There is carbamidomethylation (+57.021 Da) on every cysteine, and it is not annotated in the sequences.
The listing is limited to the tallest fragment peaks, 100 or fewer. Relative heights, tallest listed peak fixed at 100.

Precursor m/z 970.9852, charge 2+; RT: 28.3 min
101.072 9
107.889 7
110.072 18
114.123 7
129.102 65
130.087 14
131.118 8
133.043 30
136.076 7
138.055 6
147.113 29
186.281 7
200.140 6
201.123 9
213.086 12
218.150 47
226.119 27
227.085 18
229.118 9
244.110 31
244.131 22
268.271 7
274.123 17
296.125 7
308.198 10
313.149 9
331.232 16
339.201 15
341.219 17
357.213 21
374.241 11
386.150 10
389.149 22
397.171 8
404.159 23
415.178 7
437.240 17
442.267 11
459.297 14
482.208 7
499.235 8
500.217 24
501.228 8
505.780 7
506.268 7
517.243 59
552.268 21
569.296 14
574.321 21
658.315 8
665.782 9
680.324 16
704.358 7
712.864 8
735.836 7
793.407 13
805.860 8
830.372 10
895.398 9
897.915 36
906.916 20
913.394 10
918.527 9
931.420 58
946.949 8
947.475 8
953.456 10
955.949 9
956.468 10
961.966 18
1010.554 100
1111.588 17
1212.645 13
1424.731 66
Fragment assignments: y1 +K (147.113); y2 +A (218.150); y3 +I (331.232); y4 +Q (459.297); y5 +D (574.321); y9 (1010.554); y9(2+) (505.780); y10 +T (1111.588); y11 +T (1212.645); y13 +PD (1424.731); y13(2+) (712.864); b2 +KD (244.131); b3 +L (357.213); b4 +C (517.243); b7 +PDT (830.372); b8 +T (931.420); b14(2+) (805.860); y1-H2O (129.102); y1-NH3 (130.087); y2-H2O (200.140); y2-NH3 (201.123); y4-NH3 (442.267); y13-NH3(2+) (704.358); b2-H2O (226.119); b3-H2O (339.201); b4-H2O (499.235); b4-NH3 (500.217); b8-H2O (913.394); p-H2O(2+) (961.966); int PD (213.086); int DL (229.118); int LC (274.123); int PPI (308.198); int DLC (389.149); int PPIE (437.240); int PPIED (552.268); int PPIEDQ (680.324); imm(Q) (101.072); imm(C(cam)) (133.043)
Peptide candidates: {"KDLCPDTTPPIEDQIAK": "99%"}
Modified residues: only the fixed ones
Monoisotopic mass: 1939.9561 Da
Precursor error: -0.1 ppm
Bonds covered: 11 of 16
Protein match: Uncharacterized protein LOC106573538 (LOC106573538, A0A1S3MLN9)
Location: 190-206
Measured neutral mass: 1939.956 Da
Residues the ladder does not order: K1-D2, P5-D6, P9-E12

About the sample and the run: Sample origin: Salmo salar. The sample: material: blood serum. Digestion enzyme: trypsin. Spectra were recorded on Q Exactive using HCD fragmentation.